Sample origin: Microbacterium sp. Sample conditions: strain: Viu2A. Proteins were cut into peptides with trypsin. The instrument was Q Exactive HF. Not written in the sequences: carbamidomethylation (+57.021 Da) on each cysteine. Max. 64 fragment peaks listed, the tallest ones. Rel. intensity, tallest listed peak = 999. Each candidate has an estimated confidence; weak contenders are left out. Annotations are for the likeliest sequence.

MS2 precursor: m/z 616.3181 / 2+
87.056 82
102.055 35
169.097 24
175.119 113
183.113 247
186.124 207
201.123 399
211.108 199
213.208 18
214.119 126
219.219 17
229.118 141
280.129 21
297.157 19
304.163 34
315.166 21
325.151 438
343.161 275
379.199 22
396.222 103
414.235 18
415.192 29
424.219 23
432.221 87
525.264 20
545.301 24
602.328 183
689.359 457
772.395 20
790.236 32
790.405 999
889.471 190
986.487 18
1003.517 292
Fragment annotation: y1 175.119, y2 304.163, y3 432.221, y4 545.301, y5 602.328, y6 689.359, y7 790.405, y8 889.471, y9 1003.517, b2 229.118, b3 343.161, y3-17 415.192, y7-18 772.395, y9-17 986.487, b2-18 211.108, b3-18 325.151, b4-18 424.219, b5-18 525.264, a1 102.055, a2 201.123, a3 315.166, internal-VN-28 186.124, internal-VN 214.119, internal-VNVT 414.235, imm(N) 87.056
Hits: {"EVNVTSGIQER": 0.99}
Modified residues: none
Chemical formula: C50H86N16O20
Calculated mass: 1230.6204 Da
Precursor mass error: +1.0 ppm
Explained intensity: 90%
Precursor neutral mass: 1230.622 Da
Stretches of unproven order: E1-V2